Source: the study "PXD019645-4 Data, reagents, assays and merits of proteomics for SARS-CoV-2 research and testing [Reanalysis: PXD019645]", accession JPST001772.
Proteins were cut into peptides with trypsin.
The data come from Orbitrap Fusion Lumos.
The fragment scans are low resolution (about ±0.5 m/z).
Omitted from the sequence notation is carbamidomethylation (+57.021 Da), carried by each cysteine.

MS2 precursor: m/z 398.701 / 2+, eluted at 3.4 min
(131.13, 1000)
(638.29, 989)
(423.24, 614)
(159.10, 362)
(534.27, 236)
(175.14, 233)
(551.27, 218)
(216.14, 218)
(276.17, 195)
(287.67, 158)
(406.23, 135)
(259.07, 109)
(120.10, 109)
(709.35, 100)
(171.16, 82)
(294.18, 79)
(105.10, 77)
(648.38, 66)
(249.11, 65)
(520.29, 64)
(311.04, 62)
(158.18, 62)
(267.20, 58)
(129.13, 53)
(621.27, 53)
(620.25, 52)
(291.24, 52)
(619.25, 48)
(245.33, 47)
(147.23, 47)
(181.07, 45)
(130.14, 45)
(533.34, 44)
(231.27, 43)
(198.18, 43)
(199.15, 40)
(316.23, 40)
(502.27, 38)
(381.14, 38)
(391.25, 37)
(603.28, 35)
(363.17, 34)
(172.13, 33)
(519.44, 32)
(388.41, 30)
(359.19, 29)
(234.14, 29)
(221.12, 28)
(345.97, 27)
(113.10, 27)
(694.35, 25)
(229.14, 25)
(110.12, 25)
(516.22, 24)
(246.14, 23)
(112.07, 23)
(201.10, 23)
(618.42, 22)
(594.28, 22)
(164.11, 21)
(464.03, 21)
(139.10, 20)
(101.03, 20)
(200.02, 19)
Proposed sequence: SASQFTR - very high, 99%
Mods: none; Molecular formula: C33H53N11O12; Calculated mass: 795.3875 Da; Matched intensity: 66%; Backbone bonds with an ion: 6 of 6; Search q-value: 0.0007
Annotation: imm(F) (120.10) | a2 (131.13) | b2 (159.10) | y1 (175.14) | b3 (246.14) | y2-NH3 (259.07) | y2 (276.17) | y3-NH3 (406.23) | y3 (423.24) | y4-H2O (533.34) | y4-NH3 (534.27) | y4 (551.27) | y5-NH3 (621.27) | y5 (638.29) | y6 (709.35)